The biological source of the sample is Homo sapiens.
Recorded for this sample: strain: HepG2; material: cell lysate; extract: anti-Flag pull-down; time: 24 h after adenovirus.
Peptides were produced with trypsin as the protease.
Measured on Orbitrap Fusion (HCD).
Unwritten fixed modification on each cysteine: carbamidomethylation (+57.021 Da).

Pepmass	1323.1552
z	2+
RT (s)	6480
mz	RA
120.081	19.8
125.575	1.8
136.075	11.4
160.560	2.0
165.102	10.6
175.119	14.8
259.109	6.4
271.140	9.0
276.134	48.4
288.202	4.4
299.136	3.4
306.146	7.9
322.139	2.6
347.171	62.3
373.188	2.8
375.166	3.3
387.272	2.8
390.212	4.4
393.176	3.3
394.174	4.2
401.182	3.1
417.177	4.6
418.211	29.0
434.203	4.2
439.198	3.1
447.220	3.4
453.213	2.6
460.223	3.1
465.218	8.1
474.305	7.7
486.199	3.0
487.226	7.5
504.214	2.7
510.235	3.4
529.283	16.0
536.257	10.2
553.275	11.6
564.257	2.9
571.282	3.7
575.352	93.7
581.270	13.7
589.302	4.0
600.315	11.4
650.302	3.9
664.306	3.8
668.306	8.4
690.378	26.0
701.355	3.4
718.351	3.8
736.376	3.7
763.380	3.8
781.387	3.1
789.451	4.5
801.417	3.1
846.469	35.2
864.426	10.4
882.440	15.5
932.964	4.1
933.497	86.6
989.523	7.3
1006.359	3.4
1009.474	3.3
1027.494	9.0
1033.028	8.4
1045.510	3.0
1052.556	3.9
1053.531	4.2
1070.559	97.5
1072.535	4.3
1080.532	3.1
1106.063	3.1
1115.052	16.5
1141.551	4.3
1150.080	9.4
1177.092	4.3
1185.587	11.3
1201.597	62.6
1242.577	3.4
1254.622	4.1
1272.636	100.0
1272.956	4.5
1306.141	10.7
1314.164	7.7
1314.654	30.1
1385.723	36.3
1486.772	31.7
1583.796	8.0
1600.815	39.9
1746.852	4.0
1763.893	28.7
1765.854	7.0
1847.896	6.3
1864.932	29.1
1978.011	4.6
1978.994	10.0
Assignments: 175.119 -> y1, 288.202 -> y2, 387.272 -> y3, 474.305 -> y4, 575.352 -> y5, 690.378 -> y6, 789.451 -> y7, 846.469 -> y8, 933.497 -> y9, 1070.559 -> y10, 1201.597 -> y11, 1272.636 -> y12, 1385.723 -> y13, 1486.772 -> y14, 1600.815 -> y15, 1763.893 -> y16, 1864.932 -> y17, 932.964 -> y17++, 1978.011 -> y18, 989.523 -> y18++, 1033.028 -> y19++, 1150.080 -> y21++, 1185.587 -> y22++, 276.134 -> b2, 347.171 -> b3, 418.211 -> b4, 581.270 -> b5, 668.306 -> b6, 781.387 -> b7, 882.440 -> b8, 1045.510 -> b9, 1052.556 -> y10-H2O, 1053.531 -> y10-NH3, 1254.622 -> y12-H2O, 1583.796 -> y15-NH3, 1746.852 -> y16-NH3, 1847.896 -> y17-NH3, 1177.092 -> y22-NH3++, 259.109 -> b2-NH3, 401.182 -> b4-NH3, 650.302 -> b6-H2O, 763.380 -> b7-H2O, 864.426 -> b8-H2O, 1027.494 -> b9-H2O, 1242.577 -> b11-H2O, 390.212 -> a4, 553.275 -> a5, 1314.164 -> p-H2O++, 1314.654 -> p-NH3++, 271.140 -> internal QAA, 306.146 -> internal AAY, 322.139 -> internal AYS, 393.176 -> internal AAYS, 434.203 -> internal QAAY, 120.081 -> immonium F, 136.075 -> immonium Y
Interpretation: FQAAYSLTYNTIAMHSGVDTSVLR
Match probability: 99%
Not ruled out: n/a
PTMs: none
Error: +0.1 ppm
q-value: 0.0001
Measured neutral mass: 2644.296 Da
Residues the ladder does not order: F1-Q2